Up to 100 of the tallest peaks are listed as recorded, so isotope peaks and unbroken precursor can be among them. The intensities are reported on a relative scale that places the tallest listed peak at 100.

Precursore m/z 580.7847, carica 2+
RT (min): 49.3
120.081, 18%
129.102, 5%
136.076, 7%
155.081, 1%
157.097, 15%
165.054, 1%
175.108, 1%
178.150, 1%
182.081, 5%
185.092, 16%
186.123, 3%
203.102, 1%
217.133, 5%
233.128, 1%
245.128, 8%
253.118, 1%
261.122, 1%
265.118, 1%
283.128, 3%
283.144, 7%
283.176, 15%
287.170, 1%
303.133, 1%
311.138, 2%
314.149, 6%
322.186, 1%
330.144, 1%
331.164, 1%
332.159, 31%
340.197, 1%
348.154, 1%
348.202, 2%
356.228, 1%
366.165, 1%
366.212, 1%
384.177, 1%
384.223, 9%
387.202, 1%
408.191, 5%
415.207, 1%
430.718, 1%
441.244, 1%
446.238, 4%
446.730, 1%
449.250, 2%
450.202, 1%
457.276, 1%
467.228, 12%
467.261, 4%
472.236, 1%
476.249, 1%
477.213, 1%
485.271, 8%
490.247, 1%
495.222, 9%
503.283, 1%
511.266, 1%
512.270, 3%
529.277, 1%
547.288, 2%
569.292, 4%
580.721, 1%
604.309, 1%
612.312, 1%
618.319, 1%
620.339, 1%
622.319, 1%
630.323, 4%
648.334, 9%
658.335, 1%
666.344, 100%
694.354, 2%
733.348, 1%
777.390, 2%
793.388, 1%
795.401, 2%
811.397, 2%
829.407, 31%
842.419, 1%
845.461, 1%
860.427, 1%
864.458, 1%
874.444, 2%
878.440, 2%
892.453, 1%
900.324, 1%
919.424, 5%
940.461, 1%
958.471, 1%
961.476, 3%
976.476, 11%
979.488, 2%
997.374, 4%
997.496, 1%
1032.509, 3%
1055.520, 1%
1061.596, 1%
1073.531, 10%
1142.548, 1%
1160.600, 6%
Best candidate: SPFYPGKTTY
Chance of being right: 0.99
Modifications: none | Elemental formula: C56H77N11O16 | Mass error: -0.1 ppm | Backbone bonds with an ion: 9 of 9 | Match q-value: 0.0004 | From protein: Nuclear pore complex protein Nup153 (NUP153, P49790) | Residues the ladder does not order: none
Fragment matches: y1 = 182.081, y2 = 283.128, y3 = 384.177, y4 = 512.270, y5 = 569.292, y6 = 666.344, y7 = 829.407, y7(2+) = 415.207, y8 = 976.476, y9 = 1073.531, b2 = 185.092, b3 = 332.159, b4 = 495.222, b7 = 777.390, b8 = 878.440, b9 = 979.488, b9(2+) = 490.247, y2-H2O = 265.118, y3-H2O = 366.165, y6-H2O = 648.334, y7-H2O = 811.397, y8-H2O = 958.471, y9-H2O = 1055.520, b3-H2O = 314.149, b4-H2O = 477.213, b8-H2O = 860.427, b8-H2O(2+) = 430.718, b9-H2O = 961.476, a2 = 157.097, a4 = 467.228, int PG = 155.081, int TT-CO = 175.108, int GK = 186.123, int TT = 203.102, int PF-CO = 217.133, int YP-CO = 233.128, int PF = 245.128, int YP = 261.122, int FY-CO = 283.144, int PGK = 283.176, int GKT = 287.170, int FY = 311.138, int PGKT = 384.223, int PFY = 408.191, int YPGK = 446.238, int PGKTT = 485.271, F immonium = 120.081, Y immonium = 136.076

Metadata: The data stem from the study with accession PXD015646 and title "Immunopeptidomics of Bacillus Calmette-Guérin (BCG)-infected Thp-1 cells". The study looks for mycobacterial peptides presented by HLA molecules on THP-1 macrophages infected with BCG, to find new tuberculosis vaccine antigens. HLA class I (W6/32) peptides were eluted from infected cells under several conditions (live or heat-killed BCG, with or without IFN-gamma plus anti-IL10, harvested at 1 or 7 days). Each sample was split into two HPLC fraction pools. Sample conditions: organism: Homo sapiens infected with Mycobacterium bovis BCG; strain: THP-1; material: macrophage-like cells (PMA-differentiated); treatment: infection with BCG-GFP; extract: HLA class I-bound peptides (W6/32 immunoprecipitation); fraction: pooled odd HPLC fractions. Digestion enzyme: none used. Run on Orbitrap Fusion Lumos.